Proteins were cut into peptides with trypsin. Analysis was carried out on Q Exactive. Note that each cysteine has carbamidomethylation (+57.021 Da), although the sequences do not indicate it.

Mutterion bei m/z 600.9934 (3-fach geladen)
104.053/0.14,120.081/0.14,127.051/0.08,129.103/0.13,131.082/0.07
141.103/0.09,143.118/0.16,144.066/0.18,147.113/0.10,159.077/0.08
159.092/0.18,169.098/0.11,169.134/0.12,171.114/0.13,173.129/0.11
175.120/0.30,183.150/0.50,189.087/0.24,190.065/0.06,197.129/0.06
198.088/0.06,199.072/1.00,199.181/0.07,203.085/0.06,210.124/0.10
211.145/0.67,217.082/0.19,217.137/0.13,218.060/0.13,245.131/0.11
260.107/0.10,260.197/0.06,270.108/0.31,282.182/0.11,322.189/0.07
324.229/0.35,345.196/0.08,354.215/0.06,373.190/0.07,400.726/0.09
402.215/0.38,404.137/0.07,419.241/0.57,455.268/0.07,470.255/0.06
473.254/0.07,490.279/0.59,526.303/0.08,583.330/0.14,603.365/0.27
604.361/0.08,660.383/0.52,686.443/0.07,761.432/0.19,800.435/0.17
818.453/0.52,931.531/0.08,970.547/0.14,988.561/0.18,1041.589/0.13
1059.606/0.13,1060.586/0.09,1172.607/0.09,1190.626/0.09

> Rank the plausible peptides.
DTAPLIMAGLGTGLAPFR 99%

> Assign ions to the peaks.
175.12 y1+, 322.19 y2+, 419.24 y3+, 210.12 y3++, 490.28 y4+, 603.37 y5+, 660.38 y6+, 761.43 y7+, 818.45 y8+, 931.53 y9+, 988.56 y10+, 1059.61 y11+, 1190.63 y12+, 217.08 b2+, 402.22 y3-NH3+, 473.25 y4-NH3+, 800.44 y8-H2O+, 400.73 y8-H2O++, 970.55 y10-H2O+, 1041.59 y11-H2O+, 199.07 b2-H2O+, 270.11 b3-H2O+, 189.09 a2+, 131.08 GT-CO internal, 141.10 AP-CO internal, 143.12 GL-CO internal, 159.08 GT internal, 169.10 AP internal, 171.11 GL internal, 183.15 PL-CO internal, 203.09 MA internal, 211.15 PL internal, 217.14 IM-CO internal, 245.13 IM internal, 260.11 MAG internal, 282.18 APL internal, 324.23 PLI internal, 373.19 IMAG internal, 455.27 PLIM internal, 526.30 PLIMA internal, 583.33 PLIMAG internal, 104.05 imm. M, 120.08 imm. F

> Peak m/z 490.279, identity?
It is y4+ at m/z 490.279: the last 4 residues (APFR), charge 1+.

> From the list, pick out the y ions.
y1, y2, y3, y4, y5, y6, y7, y8, y9, y10, y11 and y12.

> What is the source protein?
assimilatory sulfite reductase (NADPH) (cys-2, Q7RZE3), residues 876 to 893.